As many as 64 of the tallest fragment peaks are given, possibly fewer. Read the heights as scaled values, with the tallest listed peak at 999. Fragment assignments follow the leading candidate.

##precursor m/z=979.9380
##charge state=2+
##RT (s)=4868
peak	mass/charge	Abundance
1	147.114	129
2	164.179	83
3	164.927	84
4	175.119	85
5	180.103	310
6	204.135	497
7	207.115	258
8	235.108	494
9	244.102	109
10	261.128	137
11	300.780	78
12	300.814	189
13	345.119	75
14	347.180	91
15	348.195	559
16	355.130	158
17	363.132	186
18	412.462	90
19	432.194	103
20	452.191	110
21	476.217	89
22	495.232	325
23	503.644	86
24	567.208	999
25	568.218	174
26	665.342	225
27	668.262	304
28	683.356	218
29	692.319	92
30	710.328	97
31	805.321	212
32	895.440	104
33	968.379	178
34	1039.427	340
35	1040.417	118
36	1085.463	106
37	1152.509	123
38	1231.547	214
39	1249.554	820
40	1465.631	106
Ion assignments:
147.114: y1 +K
204.135: y2 +G
355.130: y3 +C[+47.9847]
567.208: y5 +PD
668.262: y6 +T
805.321: y7 +H
968.379: y8 +Y
1039.427: y9 +A
1152.509: y10 +L
1249.554: y11 +P
235.108: b2 +AY
348.195: b3 +L
495.232: b4 +M[+15.9949]
710.328: b6 +SQ
1231.547: y11-H2O
692.319: b6-H2O
207.115: a2
261.128: internal LM[+15.9949]
476.217: internal LM[+15.9949]SQ
683.356: internal PLAYHT
Leading candidate: AYLM[+15.9949]SQPLAYHTPDC[+47.9847]GK, probability 90%
Theoretical neutral mass: 1957.8550 Da
Matched intensity: 71%
Backbone bonds with an ion: 13 of 16
Order taken from the database: A1-Y2, S5-Q6, P13-D14

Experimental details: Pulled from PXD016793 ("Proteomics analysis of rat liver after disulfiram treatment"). Material from Rattus norvegicus was analysed. Enzyme used for proteolysis: trypsin. The spectra come from Q Exactive, and fragmentation was by HCD.